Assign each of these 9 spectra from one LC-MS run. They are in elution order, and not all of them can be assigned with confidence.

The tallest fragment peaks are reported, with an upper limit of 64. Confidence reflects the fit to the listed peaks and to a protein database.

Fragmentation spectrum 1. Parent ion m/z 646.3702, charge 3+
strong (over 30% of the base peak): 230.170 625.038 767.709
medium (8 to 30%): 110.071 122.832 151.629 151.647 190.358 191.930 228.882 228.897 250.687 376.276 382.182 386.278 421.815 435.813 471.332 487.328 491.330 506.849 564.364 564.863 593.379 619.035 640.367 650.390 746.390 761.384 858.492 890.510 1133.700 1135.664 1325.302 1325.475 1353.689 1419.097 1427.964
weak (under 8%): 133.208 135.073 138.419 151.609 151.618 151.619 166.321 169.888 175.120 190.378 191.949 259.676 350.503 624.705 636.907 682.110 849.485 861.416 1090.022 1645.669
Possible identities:
- [+229.1629]-K[+229.1629]ALVAADGDM[+15.9949]DK[+229.1629]: near certain
Chemical formula: C75[13C]12H148N17[15N]3O26S; From protein: Elongation factor Ts (tsf, A0A2A5L7B6); Species: Lacticaseibacillus rhamnosus
Ion assignments:
cleaved tag	230.170
y1	376.276
b3++	386.278
b4++	435.813
b5++	471.332
b6++	506.849
b7++	564.364
b7++ 13C	564.863
prec-CH4SO+++	625.038
prec-H2O+++	640.367
b9++	650.390
y5-CH4SO	746.390
y6-CH4SO	861.416

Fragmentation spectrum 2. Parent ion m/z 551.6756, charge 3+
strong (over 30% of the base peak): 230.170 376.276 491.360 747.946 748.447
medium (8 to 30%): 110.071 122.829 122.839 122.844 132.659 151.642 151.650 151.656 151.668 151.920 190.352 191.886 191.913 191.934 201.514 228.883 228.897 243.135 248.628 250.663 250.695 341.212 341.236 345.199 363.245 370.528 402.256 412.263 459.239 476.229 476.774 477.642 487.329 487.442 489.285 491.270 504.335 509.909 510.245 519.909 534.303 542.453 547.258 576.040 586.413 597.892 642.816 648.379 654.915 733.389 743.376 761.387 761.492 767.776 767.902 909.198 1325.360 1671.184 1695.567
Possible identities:
- [+229.1629]-DNPLLERPLK[+229.1629]: very likely
Chemical formula: C69[13C]8H131N17[15N]2O20
Ion assignments:
cleaved tag	230.170
b1	345.199
y4-NH3++	363.245
y1	376.276
b2	459.239
b7++	534.303
y3	586.413
y8++	597.892
y9++	654.915

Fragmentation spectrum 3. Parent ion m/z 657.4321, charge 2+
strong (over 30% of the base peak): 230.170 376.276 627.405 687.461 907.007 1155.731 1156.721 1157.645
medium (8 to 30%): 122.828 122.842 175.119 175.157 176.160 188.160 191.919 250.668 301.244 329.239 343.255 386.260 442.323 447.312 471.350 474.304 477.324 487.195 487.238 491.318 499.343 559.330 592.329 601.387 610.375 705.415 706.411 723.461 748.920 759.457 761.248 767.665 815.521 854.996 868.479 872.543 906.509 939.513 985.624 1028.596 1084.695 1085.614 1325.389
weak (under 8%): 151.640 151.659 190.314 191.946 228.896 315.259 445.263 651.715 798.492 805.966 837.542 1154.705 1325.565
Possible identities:
- [+229.1629]-VGIQPITK[+229.1629]: near certain
Chemical formula: C55[13C]8H110N12[15N]2O15
Ion assignments:
cleaved tag	230.170
a1	301.244
b1	329.239
y1	376.276
b2	386.260
a3	471.350
y2	477.324
b3	499.343
b4-NH3	610.375
b4	627.405
y4	687.461
y5-NH3	798.492
y5	815.521
b6	837.542
y7	985.624
Another precursor seems to contribute: [+229.1629]-GTGFIYAK[+229.1629] [z=2] - b3 445.263, y2 447.312, b4 592.329, b5 705.415, y4 723.461, b6 868.479, b7 939.513, y7 1028.596

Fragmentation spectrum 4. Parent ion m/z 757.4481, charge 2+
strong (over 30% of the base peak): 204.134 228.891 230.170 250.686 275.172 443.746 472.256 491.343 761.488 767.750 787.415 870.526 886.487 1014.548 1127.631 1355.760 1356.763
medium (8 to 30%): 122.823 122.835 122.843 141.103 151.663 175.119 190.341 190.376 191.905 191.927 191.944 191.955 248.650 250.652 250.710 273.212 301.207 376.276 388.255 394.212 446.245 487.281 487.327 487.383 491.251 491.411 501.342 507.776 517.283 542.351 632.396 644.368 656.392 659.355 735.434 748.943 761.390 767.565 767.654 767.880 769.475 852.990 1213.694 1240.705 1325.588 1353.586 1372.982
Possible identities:
- [+229.1629]-AAGLNLTPTALSR: very likely
Chemical formula: C63[13C]4H117N18[15N]O20
Ion assignments:
y1	175.119
cleaved tag	230.170
a1	273.212
b1	301.207
b4	542.351
y6	644.368
b5	656.392
prec-NH3++	748.943
b6	769.475
b7	870.526
y12	1213.694

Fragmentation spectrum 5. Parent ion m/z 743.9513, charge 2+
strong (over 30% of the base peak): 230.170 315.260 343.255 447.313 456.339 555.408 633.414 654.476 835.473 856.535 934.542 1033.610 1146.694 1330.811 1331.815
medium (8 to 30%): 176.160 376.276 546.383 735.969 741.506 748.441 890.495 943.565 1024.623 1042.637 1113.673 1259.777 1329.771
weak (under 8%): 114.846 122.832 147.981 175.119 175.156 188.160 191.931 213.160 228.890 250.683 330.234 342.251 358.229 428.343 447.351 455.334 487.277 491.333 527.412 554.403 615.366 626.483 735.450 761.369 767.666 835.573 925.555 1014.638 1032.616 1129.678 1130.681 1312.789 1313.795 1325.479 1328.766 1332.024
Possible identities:
- [+229.1629]-QTGVFQPIIVR: very likely
Chemical formula: C66[13C]4H116N17[15N]O17; From protein: Chromosome partitioning protein ParB (BWR10_01195, A0A0E3CNL8); Species: Lacticaseibacillus rhamnosus
Ion assignments:
y1	175.119
cleaved tag	230.170
a1	330.234
b1	358.229
b4	615.366
b6	890.495
y10	1129.678
y10 13C	1130.681
b10	1312.789
b10 13C	1313.795

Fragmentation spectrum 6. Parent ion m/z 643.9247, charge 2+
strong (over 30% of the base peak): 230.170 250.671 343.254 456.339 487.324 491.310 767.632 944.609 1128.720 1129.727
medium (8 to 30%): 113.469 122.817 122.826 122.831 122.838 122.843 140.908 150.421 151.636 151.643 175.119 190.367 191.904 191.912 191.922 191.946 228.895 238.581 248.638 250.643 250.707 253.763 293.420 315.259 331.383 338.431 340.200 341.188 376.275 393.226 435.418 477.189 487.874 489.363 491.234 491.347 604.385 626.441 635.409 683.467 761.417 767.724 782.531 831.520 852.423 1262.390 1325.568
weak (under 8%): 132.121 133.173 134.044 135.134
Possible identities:
- [+229.1629]-LLNIVEK[+229.1629]: likely
- [+229.1629]-LILNDLK[+229.1629]: long shot
Different peptides fit this precursor.
Ion assignments (best match):
cleaved tag	230.170
a1	315.259
b1	343.254
y1	376.275
b2	456.339
y3	604.385
prec-NH3++	635.409
b4	683.467
b5	782.531
y5	831.520
y6	944.609

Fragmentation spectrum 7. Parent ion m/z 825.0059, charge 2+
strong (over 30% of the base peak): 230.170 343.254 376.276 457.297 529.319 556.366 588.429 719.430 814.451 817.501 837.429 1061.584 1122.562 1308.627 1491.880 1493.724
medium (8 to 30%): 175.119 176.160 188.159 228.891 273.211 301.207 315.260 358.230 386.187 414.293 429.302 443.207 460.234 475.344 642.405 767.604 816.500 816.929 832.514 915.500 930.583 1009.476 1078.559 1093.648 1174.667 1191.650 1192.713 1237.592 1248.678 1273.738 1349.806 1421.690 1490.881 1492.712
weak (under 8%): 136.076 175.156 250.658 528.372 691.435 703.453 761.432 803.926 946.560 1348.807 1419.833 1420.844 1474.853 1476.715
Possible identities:
- [+229.1629]-AGVVYINDIVK[+229.1629]: near certain
Chemical formula: C71[13C]8H131N15[15N]2O20
Ion assignments:
Y immonium	136.076
cleaved tag	230.170
a1	273.211
b1	301.207
b2	358.230
y1	376.276
a3	429.302
b3	457.297
y2	475.344
a4	528.372
b4	556.366
y3	588.429
a5	691.435
y4	703.453
b5	719.430
prec-NH3++	816.500
y5	817.501
b6	832.514
y6	930.583
b7	946.560
b8	1061.584
y7	1093.648
b9	1174.667
y8	1192.713
b10	1273.738
y10	1348.807
y10 13C	1349.806
Another precursor seems to contribute: [+229.1629]-IADIGDTYIGPMR [z=2] - y1 175.119, b2 414.293, y4 460.234, b3 529.319, b4 642.405, b6 814.451, y7 837.429, b7 915.500, y9 1009.476, b8 1078.559, y10 1122.562, b9 1191.650, y11 1237.592, y12 1308.627

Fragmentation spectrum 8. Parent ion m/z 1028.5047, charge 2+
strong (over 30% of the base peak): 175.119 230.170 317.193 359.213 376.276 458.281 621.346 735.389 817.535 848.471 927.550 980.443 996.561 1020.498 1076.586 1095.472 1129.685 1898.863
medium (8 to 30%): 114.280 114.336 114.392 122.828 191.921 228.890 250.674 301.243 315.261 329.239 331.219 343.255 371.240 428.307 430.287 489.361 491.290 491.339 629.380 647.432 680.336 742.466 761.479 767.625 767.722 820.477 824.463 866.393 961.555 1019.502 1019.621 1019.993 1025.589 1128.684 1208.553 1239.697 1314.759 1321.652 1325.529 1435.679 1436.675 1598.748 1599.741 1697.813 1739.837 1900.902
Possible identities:
- [+229.1629]-EVYNLIDNGETFDAAR: very likely
Chemical formula: C87[13C]4H139N22[15N]O31
Ion assignments:
y1	175.119
cleaved tag	230.170
y3	317.193
a1	331.219
b1	359.213
a2	430.287
b2	458.281
b3	621.346
y6	680.336
b4	735.389
a5	820.477
b5	848.471
y8	866.393
b6	961.555
y9	980.443
prec-H2O++	1019.502
prec-NH3++	1019.993
prec-NH3++ 13C	1020.498
b7	1076.586
y10	1095.472
y11	1208.553
y13	1435.679
y13 13C	1436.675
y14	1598.748
y14 13C	1599.741
y15	1697.813
b13	1739.837
Another precursor seems to contribute: [+229.1629]-VVNSLGQPVDGLGTIK[+229.1629] [z=2] - y1 376.276, b2 428.307, y2 489.361, b4 629.380, y4 647.432, b5 742.466, y6 817.535, b7 927.550, y9 1128.684

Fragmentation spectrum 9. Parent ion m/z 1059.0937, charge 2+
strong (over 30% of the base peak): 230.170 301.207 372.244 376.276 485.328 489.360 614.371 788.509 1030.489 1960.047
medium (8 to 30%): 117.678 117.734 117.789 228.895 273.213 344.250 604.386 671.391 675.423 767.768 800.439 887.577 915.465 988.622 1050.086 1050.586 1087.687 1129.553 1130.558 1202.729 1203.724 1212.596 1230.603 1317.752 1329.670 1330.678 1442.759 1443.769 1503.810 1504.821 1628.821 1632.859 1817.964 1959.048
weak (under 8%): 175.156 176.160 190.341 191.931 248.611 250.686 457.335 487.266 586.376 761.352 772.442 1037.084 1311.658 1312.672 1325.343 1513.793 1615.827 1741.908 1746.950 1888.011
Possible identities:
- [+229.1629]-AAIEGEDDVTVLADLK[+229.1629]: near certain
Chemical formula: C87[13C]8H159N19[15N]2O32
Ion assignments:
cleaved tag	230.170
a1	273.213
b1	301.207
a2	344.250
b2	372.244
y1	376.276
a3	457.335
b3	485.328
y2	489.360
y3-H2O	586.376
y3	604.386
b4	614.371
b5	671.391
y4	675.423
a6	772.442
y5	788.509
b6	800.439
y6	887.577
b7	915.465
y7	988.622
b8	1030.489
prec-H2O++	1050.086
prec-NH3++	1050.586
y8	1087.687
b9	1129.553
b9 13C	1130.558
y9	1202.729
y9 13C	1203.724
b10-H2O	1212.596
b10	1230.603
b11-H2O	1311.658
b11-H2O 13C	1312.672
y10	1317.752
b11	1329.670
b11 13C	1330.678
b12	1442.759
b12 13C	1443.769
y12	1503.810
y12 13C	1504.821
b13	1513.793
y13-NH3	1615.827
b14	1628.821
y13	1632.859
b15	1741.908

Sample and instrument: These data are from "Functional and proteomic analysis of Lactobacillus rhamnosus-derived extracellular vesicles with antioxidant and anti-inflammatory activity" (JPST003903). Source organism: Lacticaseibacillus rhamnosus. The study compares the proteomes of naturally secreted extracellular vesicles (EVs) and artificially generated cell-derived vesicles (CDVs) from a water kefir isolate of Lactobacillus rhamnosus. The vesicle types were also compared in antioxidant and anti-inflammatory cell assays. Six samples were TMT 6-plex labelled and pooled into one LC-MS/MS run. Vesicles lysed in 8 M urea, reduced with DTT, alkylated with iodoacetamide, trypsin digested, C18 desalted, TMT 6-plex labelled and pooled; nano-LC on PepMap C18 50 cm, 180 min gradient, Orbitrap Exploris 480. enzyme=trypsin. The experiment used HCD for fragmentation.